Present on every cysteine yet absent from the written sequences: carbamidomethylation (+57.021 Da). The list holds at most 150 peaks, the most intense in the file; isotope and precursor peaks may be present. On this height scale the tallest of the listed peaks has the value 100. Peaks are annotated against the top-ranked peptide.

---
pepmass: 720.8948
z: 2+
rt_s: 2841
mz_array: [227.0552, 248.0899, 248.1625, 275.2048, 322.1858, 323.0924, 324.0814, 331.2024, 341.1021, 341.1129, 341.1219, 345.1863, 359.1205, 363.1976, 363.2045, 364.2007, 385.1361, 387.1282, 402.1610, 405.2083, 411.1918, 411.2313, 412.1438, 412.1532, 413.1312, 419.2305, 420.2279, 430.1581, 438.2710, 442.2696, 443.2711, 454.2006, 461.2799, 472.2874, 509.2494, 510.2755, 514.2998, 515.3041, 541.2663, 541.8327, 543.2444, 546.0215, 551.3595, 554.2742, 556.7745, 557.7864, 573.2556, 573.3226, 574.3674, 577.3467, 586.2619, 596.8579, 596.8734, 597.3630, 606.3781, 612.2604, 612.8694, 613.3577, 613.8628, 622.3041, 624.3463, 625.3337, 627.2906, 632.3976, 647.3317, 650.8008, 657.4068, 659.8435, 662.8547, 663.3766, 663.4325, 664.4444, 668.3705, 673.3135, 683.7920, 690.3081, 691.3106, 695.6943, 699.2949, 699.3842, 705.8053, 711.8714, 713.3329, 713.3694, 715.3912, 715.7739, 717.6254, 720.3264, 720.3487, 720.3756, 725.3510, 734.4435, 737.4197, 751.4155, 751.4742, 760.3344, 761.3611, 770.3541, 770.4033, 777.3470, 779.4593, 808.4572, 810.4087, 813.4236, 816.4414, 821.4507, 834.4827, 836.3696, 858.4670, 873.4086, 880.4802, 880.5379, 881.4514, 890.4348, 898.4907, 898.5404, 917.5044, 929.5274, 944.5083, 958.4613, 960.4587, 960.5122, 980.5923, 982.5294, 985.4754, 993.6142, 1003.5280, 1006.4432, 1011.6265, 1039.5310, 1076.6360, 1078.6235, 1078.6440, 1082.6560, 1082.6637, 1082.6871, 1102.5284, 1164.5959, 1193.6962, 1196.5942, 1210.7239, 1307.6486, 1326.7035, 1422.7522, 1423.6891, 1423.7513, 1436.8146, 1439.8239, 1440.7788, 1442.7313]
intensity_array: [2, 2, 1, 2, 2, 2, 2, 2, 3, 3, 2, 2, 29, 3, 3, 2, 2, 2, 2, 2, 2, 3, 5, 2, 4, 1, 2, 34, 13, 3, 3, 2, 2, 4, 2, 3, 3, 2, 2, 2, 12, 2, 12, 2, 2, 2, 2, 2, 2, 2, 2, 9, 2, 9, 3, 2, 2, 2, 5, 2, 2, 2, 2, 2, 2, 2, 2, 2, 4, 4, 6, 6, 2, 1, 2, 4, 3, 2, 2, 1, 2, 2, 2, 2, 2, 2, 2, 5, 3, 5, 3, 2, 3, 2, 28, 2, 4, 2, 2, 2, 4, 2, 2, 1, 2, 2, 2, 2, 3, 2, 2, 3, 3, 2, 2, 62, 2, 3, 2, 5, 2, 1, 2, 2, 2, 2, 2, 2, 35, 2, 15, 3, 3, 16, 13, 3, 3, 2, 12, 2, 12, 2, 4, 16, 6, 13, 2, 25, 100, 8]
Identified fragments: 275.2048 y2, 341.1129 b3-18, 359.1205 b3, 402.1610 a4, 412.1438 b4-18, 413.1312 b4-17, 419.2305 int AIFS, 430.1581 b4, 438.2710 y3, 461.2799 int IFSL, 541.8327 y9^2, 543.2444 b5, 551.3595 y4, 596.8579 y10-18^2, 597.3630 y10-18^2 iso1, 663.3766 y11^2, 664.4444 y5, 690.3081 b6, 691.3106 b6 iso1, 734.4435 y6-17, 751.4742 y6, 777.3470 b7, 873.4086 b8-17, 880.5379 y7-18, 890.4348 b8, 898.5404 y7, 993.6142 y8-18, 1003.5280 b9, 1011.6265 y8, 1082.6637 y9, 1193.6962 y10-17, 1210.7239 y10, 1440.7788 p
Peptide: DDQAIFSLIYKK [secure, 99%]
Modified residues: none | Formula: C67H105N15O20 | Calculated mass: 1439.7660 Da | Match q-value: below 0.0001 | Protein: Molecular chaperone GroES (D1632_00595, A0A3M7LG16) | Position in protein: 61-72 | Protein's organism: Chryseobacterium nematophagum | Residues the ladder does not order: none

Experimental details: The material is from Chryseobacterium nematophagum. Sample details: material: culture supernatant (secreted proteins); time: overnight culture; extract: TCA precipitation. The proteins were cleaved with trypsin. MS instrument: timsTOF HT.